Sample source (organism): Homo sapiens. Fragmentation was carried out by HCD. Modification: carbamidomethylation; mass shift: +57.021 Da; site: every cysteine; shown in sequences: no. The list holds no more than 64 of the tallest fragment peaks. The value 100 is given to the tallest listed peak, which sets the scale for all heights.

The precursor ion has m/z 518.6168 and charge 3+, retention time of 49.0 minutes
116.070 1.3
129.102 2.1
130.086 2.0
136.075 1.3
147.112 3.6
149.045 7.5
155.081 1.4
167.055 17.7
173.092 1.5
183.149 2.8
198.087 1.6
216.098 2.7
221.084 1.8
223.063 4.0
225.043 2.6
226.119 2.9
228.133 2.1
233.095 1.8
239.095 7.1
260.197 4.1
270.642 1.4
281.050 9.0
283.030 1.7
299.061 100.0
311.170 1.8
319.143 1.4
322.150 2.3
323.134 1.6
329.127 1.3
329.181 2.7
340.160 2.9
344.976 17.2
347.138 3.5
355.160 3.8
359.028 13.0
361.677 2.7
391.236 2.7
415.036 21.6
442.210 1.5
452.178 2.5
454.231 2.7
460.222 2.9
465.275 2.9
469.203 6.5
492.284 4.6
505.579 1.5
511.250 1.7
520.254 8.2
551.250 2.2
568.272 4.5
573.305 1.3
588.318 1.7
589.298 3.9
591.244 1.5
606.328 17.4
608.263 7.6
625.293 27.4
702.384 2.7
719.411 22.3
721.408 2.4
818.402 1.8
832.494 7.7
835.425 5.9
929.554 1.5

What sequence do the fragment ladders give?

The precursor m/z of 518.6168 at charge 3+ translates to a neutral mass of 1552.829 Da.

We read the y series from the C-terminus, starting from water plus a proton (19.018):
y1 147.112: +128.094 = K
y2 260.197: +113.085 = L/I
y3 391.236: +131.039 = M
y4 492.284: +101.048 = T
y5 606.328: +114.044 = N
y6 719.411: +113.083 = L/I
y7 832.494: +113.083 = L/I
y8 929.554: +97.060 = P
Spacing between the final y ion and MH+: 624.28 = a gap that this step does not resolve

Stepping through the b ions from the N-terminus, beginning from a proton (1.007):
b? 340.160: +339.153 = a gap that this step does not resolve
b? 469.203: +129.043 = E
b? 568.272: +99.069 = V
b? 625.293: +57.021 = G
b? 835.425: +210.132 = a mass that would fit L/I + P

From these steps alone: <339.153>EVGPLLNTMLK. Any L could be I.

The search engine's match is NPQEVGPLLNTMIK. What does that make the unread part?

339.153 = NPQ (calculated 339.154)
The whole peptide comes to 1552.828 Da, against 1552.829 measured.

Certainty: 0.99
Labelled peaks:
129.10: y(1)-H2O
130.09: y(1)-NH3
147.11: y(1)
260.20: y(2)
311.17: internal-LNT-H2O
322.15: b(3)-H2O
323.13: b(3)-NH3
329.13: internal-NTM-H2O
329.18: internal-LNT
340.16: b(3)
347.14: internal-NTM
355.16: internal-PQE
391.24: y(3)
452.18: b(4)-NH3
454.23: internal-PQEV
460.22: internal-LNTM
465.28: y(8)++
469.20: b(4)
492.28: y(4)
511.25: internal-PQEVG
551.25: b(5)-NH3
568.27: b(5)
588.32: y(5)-H2O
589.30: y(5)-NH3
606.33: y(5)
608.26: b(6)-NH3
625.29: b(6)
702.38: y(6)-NH3
719.41: y(6)
818.40: b(8)-NH3
832.49: y(7)
835.43: b(8)
929.55: y(8)